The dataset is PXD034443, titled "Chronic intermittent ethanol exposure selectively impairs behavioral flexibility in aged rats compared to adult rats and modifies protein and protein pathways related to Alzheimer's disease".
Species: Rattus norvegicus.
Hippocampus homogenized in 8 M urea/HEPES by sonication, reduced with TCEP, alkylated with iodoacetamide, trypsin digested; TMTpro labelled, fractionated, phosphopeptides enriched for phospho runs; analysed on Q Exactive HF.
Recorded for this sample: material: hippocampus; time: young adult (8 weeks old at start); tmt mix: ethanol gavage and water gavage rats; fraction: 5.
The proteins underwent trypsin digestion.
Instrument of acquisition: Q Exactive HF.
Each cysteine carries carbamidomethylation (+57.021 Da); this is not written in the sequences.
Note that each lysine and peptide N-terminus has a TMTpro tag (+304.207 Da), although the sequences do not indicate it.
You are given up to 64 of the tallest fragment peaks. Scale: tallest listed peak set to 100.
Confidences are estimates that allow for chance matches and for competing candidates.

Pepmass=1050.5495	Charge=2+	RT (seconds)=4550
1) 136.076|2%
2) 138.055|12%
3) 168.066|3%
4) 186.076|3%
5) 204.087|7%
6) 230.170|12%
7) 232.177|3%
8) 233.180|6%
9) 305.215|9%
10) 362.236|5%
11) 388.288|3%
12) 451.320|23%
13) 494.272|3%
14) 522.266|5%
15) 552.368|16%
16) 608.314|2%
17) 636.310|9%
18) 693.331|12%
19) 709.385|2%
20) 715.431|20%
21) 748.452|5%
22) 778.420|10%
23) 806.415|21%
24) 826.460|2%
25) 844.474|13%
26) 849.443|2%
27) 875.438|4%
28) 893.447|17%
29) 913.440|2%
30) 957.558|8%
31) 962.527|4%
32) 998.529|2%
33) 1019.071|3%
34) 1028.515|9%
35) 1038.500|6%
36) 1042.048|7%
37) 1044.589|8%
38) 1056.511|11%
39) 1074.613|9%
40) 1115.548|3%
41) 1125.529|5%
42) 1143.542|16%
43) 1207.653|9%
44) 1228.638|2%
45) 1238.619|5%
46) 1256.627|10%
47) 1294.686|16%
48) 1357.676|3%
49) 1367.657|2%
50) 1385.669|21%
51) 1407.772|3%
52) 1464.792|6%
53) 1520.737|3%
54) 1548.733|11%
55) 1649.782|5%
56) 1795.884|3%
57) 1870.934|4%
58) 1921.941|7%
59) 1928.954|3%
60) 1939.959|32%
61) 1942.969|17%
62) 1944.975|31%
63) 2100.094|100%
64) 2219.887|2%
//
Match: GCNGLSYSLEYTK (confidence 0.99)
Explained intensity: 70%
Order not fixed by the main ion series: none
Identified fragments: 2100.094 precursor, 451.320 y1, 806.415 b5, 1385.669 b10, 715.431 y3, 893.447 b6, 1294.686 y8, 552.368 y2, 1143.542 b8, 844.474 y4, 693.331 b4, 1056.511 b7, 1548.733 b11, 778.420 a5, 1256.627 b9, 305.215 intact tag, 636.310 b3, 1207.653 y7, 1028.515 a7, 957.558 y5, 1044.589 y6, 1038.500 b7-H2O, 1464.792 y10, 1125.529 b8-H2O, 1238.619 b9-H2O, 362.236 b1, 522.266 b2, 1649.782 b12, 875.438 b6-H2O, 1357.676 a10, 1520.737 a11, 494.272 a2, 1115.548 a8, 1407.772 y9, 1228.638 a9, 826.460 y4-H2O, 608.314 a3, 1367.657 b10-H2O, 136.076 Y immonium